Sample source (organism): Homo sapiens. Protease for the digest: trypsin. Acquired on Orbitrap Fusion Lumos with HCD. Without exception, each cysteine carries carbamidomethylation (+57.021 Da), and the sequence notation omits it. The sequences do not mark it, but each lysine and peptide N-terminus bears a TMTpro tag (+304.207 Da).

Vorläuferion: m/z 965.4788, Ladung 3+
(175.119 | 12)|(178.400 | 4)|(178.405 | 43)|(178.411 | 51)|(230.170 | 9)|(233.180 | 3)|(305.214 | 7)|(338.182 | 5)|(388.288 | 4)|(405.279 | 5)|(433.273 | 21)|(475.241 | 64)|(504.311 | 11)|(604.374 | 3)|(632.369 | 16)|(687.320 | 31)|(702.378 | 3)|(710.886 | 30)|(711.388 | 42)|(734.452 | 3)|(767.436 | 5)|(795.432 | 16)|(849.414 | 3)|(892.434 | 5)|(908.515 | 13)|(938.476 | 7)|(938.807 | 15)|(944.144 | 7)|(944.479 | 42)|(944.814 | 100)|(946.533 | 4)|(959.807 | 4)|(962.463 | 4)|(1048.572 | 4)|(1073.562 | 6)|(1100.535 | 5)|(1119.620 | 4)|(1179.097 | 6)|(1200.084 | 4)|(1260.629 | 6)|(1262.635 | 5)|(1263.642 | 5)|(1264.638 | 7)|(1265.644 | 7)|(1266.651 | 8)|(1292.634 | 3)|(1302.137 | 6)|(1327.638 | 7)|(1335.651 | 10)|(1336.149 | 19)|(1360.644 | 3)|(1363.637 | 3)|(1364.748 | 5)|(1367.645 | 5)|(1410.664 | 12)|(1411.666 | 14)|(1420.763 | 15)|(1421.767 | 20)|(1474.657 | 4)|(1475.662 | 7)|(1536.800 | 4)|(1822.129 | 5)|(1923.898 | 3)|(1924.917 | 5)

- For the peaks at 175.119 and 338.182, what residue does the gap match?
  gap=163.063; residue=tyrosine (Y); residue mass=163.063

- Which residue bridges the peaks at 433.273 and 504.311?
  The interval measures 71.038 and matches alanine (A), residue mass 71.037.

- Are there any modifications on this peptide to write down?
  Yes, this peptide has oxidation on M7.

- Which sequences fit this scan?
  QAQYLGM[Oxidation]SCDGPFKPDHYR
Confidence in the match: 99%

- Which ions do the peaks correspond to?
  175.12 y1+
338.18 y2+
475.24 y3+
687.32 y5+
1119.62 y6+
1420.76 y9+
710.89 y9++
433.27 b1+
504.31 b2+
632.37 b3+
795.43 b4+
908.52 b5+
1474.66 b10+
702.38 y9-NH3++
1048.57 b7-CH4SO+
1410.66 b10-CH4SO+
405.28 a1+
604.37 a3+
767.44 a4+
944.14 precursor-CH4SO+++
959.81 precursor-NH3+++
734.45 GPFK internal
305.21 whole tag
711.39 y9++ isotope
1411.67 b10-CH4SO+ isotope
1421.77 y9+ isotope

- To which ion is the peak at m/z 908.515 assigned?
  m/z 908.515: b5+, the first 5 residues (QAQYL), charge 1+.

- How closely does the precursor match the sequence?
  Error in ppm: +0.3 (calculated m/z 965.4785).

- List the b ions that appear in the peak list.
  b1, b2, b3, b4, b5 and b10.

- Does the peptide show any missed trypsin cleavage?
  None present.